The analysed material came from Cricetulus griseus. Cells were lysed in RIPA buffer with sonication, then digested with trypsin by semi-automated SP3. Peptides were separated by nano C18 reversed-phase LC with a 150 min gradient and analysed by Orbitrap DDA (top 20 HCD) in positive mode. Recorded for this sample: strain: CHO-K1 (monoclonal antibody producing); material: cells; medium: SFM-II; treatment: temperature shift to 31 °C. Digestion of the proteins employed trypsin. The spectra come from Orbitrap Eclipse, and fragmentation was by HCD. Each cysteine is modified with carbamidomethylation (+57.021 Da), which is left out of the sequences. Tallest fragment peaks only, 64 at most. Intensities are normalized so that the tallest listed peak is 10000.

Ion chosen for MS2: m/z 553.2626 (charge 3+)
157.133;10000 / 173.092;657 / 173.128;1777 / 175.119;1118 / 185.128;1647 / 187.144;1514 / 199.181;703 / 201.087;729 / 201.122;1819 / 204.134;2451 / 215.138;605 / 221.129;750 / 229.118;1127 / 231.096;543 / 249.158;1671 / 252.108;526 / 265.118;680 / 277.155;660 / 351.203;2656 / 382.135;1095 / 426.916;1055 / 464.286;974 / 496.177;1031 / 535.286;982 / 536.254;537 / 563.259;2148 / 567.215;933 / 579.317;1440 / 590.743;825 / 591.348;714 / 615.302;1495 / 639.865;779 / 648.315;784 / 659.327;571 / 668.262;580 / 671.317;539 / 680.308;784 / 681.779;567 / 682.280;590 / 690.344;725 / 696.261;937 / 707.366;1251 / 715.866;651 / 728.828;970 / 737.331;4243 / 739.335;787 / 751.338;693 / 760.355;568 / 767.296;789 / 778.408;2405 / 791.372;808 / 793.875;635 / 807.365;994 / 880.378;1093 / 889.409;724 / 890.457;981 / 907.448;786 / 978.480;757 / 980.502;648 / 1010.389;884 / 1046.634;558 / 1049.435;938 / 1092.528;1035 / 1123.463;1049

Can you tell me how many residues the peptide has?
Residue count: 15.

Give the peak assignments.
a2 157.133 | y13^2 737.331 | y3 351.203 | y2 204.134 | y7 778.408 | internal-ID-28 201.122 | b2 185.128 | y11^2 615.302 | y5 579.317 | y6 707.366 | internal-ID 229.118 | internal-DEH 382.135 | b8 880.378 | y10 1092.528 | internal-DEHN 496.177 | y4 464.286 | y13-17^2 728.828 | y8 907.448 | b6 680.308 | y9 978.480 | internal-AE 201.087 | y6-17 690.344 | b7 751.338 | internal-AE-28 173.092 | y14^2 793.875 | y12-17^2 671.317 | internal-HN 252.108

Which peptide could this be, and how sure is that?
AIDEHNAEAQDIFGK [99%]

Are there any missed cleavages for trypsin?
No, none.